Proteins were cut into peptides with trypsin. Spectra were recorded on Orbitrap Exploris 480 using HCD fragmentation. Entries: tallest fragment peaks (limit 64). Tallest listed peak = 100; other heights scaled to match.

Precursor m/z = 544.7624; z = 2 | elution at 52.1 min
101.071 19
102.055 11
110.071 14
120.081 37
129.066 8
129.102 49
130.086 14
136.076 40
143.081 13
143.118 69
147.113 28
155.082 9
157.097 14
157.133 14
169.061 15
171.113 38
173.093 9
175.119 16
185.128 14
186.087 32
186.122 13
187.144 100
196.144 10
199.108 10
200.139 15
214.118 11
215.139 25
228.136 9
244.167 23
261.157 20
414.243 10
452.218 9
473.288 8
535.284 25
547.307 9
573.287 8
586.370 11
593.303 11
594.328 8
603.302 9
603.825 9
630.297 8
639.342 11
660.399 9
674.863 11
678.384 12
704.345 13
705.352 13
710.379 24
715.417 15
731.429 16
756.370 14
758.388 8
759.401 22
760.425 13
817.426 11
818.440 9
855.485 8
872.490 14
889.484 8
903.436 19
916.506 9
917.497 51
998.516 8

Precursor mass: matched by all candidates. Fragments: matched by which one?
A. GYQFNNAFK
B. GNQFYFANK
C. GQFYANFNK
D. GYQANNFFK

C, i.e. GQFYANFNK. b and y ions matched in the spectrum: 2 for A, 2 for B, 7 for C and 1 for D.

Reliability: 99%
Annotated peaks:
mz,ion
147.113,y1
261.157,y2
593.303,y5
756.370,y6
903.436,y7
452.218,y7 2+
186.087,b2
129.102,y1-H2O
130.086,y1-NH3
169.061,b2-NH3
101.071,immonium Q
120.081,immonium F
136.076,immonium Y
Likely interfering peptide: AVGEAIVEATK (2+, m/z 544.30): b2 171.113, b3 228.136, y5 547.307, y7 731.429, y9 917.497